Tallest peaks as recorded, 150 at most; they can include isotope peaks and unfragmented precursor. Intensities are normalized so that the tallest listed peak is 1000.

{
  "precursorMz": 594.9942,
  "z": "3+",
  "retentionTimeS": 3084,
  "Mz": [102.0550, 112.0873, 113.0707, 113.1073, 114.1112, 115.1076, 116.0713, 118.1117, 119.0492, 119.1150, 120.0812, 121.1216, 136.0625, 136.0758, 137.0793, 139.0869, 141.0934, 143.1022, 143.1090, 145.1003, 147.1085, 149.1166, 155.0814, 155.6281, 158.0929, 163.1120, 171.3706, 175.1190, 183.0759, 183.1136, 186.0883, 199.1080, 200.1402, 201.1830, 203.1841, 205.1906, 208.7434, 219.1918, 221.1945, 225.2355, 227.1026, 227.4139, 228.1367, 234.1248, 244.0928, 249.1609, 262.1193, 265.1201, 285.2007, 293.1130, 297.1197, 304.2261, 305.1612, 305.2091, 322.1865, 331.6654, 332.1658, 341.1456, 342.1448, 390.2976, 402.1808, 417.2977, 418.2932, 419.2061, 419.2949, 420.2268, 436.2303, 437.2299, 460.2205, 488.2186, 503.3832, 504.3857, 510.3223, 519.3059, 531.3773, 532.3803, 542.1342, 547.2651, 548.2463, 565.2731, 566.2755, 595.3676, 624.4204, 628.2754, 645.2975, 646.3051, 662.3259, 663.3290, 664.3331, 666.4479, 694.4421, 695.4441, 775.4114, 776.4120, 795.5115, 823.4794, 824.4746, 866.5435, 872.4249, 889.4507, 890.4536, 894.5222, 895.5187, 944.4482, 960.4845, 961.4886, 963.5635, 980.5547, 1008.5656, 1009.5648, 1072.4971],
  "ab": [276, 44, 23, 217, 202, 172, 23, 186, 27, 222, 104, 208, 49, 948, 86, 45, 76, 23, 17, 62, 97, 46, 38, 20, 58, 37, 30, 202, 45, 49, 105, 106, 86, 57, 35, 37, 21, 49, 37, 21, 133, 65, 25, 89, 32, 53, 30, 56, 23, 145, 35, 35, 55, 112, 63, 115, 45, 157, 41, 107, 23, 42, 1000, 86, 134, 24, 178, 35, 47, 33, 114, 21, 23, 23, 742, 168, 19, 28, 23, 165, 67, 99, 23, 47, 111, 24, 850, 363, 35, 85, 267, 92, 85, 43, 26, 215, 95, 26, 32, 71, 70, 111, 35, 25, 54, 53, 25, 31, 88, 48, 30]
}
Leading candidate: (+304.21)-LLYEANLPENFR 0.99
Modifications: an iTRAQ 8-plex tag on the N-terminus
Residues whose order the peaks leave open: none
Fragment annotation:
175.1190 y1 +R
322.1865 y2 +F
436.2303 y3 +N
565.2731 y4 +E
662.3259 y5 +P
331.6654 y5++
775.4114 y6 +L
889.4507 y7 +N
960.4845 y8 +A
418.2932 b1 +(+304.21)-L
531.3773 b2 +L
694.4421 b3 +Y
823.4794 b4 +E
894.5222 b5 +A
1008.5656 b6 +N
158.0929 y1-NH3
305.1612 y2-NH3
419.2061 y3-NH3
547.2651 y4-H2O
548.2463 y4-NH3
645.2975 y5-NH3
872.4249 y7-NH3
1072.4971 y9-NH3
390.2976 a1
503.3832 a2
666.4479 a3
186.0883 int AN
199.1080 int PE-CO
227.1026 int PE
234.1248 int NF-CO
244.0928 int EN
262.1193 int NF
265.1201 int YE-CO
293.1130 int YE
341.1456 int PEN
102.0550 imm E
112.0873 imm R-NH3
136.0758 imm Y
113.1073 reporter ion
114.1112 reporter ion
115.1076 reporter ion
118.1117 reporter ion
119.1150 reporter ion
121.1216 reporter ion
137.0793 imm Y isotope
332.1658 y5++ isotope
419.2949 b1 isotope
437.2299 y3 isotope
504.3857 a2 isotope
532.3803 b2 isotope
566.2755 y4 isotope
646.3051 y5-NH3 isotope
663.3290 y5 isotope
664.3331 y5 2nd isotope
695.4441 b3 isotope
776.4120 y6 isotope
890.4536 y7 isotope
895.5187 b5 isotope
961.4886 y8 isotope
1009.5648 b6 isotope

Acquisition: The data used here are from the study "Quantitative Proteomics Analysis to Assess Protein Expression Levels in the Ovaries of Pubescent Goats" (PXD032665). Organism(s): Capra hircus. Sample conditions: strain: Anhui white goat; material: ovary; itraq mix: prepubertal and pubertal ovaries. Protease: trypsin. MS used: Q Exactive HF.